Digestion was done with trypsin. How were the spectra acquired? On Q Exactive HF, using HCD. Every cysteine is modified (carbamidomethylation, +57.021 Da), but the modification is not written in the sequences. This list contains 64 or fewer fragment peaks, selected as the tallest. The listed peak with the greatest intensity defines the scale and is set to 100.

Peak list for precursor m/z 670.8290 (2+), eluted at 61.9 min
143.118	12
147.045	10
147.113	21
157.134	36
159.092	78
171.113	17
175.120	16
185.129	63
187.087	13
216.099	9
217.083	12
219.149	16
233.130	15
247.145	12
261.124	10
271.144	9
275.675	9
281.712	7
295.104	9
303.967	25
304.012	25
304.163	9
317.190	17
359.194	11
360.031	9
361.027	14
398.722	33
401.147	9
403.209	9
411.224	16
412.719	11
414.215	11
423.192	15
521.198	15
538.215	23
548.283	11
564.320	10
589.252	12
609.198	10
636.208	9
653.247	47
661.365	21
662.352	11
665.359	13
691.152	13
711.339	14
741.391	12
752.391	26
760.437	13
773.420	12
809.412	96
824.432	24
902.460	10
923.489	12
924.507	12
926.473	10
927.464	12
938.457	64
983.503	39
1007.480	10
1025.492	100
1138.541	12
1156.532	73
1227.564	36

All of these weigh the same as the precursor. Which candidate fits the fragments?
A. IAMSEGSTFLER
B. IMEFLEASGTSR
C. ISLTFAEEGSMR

A fits best. Count the b and y ions that match: 12 for A, 2 for B and 2 for C.

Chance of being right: 99%
Fragment annotation:
mz,ion
157.134,a2
175.120,y1
185.129,b2
217.083,SE internal
304.163,y2
403.209,b4
564.320,y4
665.359,y5
752.391,y6
809.412,y7
938.457,y8
1007.480,y9-H2O
1025.492,y9
1138.541,y10-H2O
1156.532,y10
1227.564,y11